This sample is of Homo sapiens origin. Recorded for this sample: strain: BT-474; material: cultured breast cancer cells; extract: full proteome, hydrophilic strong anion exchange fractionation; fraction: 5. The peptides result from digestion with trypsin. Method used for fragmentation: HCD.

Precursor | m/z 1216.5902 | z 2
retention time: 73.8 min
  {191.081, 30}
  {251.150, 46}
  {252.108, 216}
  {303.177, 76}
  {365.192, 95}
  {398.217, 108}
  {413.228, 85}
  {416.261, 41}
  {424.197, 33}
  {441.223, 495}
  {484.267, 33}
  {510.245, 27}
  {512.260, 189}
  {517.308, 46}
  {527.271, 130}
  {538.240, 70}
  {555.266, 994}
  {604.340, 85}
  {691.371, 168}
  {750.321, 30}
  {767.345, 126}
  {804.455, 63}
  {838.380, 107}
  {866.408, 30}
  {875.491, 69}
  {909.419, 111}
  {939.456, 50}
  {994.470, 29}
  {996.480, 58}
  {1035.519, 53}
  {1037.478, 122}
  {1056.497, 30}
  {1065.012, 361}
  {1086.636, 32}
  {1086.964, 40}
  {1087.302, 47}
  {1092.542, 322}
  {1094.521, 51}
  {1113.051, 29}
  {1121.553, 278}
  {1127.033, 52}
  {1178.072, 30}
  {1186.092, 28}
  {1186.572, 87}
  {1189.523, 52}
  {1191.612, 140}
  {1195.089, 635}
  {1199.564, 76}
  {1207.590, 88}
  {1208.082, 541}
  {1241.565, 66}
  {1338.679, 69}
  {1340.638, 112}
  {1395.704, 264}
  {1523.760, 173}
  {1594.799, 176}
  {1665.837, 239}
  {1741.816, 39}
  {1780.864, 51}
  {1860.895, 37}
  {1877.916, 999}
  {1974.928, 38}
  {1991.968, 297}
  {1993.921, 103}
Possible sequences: {"(carb)-FLHNPDAAQGFVGC(cam)ALSSTIQR": "99%"}
Calculated mass: 2431.1703 Da
Precursor mass error: -1.8 ppm
Cleavages seen: 20 of 21
Protein match: Methanethiol oxidase (SELENBP1, Q13228)
Location: 255-276
Protein's organism: Homo sapiens
Matched peaks: 191.081 -> b(1), 251.150 -> internal-LH, 252.108 -> internal-HN, 303.177 -> y(2), 365.192 -> internal-LHN, 413.228 -> a(3), 416.261 -> y(3), 441.223 -> b(3), 517.308 -> y(4), 527.271 -> a(4), 538.240 -> b(4)-NH3, 555.266 -> b(4), 604.340 -> y(5), 691.371 -> y(6), 750.321 -> b(6)-NH3, 767.345 -> b(6), 804.455 -> y(7), 838.380 -> b(7), 875.491 -> y(8), 909.419 -> b(8), 939.456 -> y(18)^2, 996.480 -> y(19)^2, 1035.519 -> y(9), 1037.478 -> b(9), 1056.497 -> b(20)-H2O^2, 1065.012 -> y(20)^2, 1092.542 -> y(10), 1121.553 -> y(21)^2, 1191.612 -> y(11), 1207.590 -> precursor-H2O^2, 1208.082 -> precursor-NH3^2, 1241.565 -> b(11), 1338.679 -> y(12), 1340.638 -> b(12), 1395.704 -> y(13), 1523.760 -> y(14), 1594.799 -> y(15), 1665.837 -> y(16), 1741.816 -> b(16), 1780.864 -> y(17), 1860.895 -> y(18)-NH3, 1877.916 -> y(18), 1974.928 -> y(19)-NH3, 1991.968 -> y(19)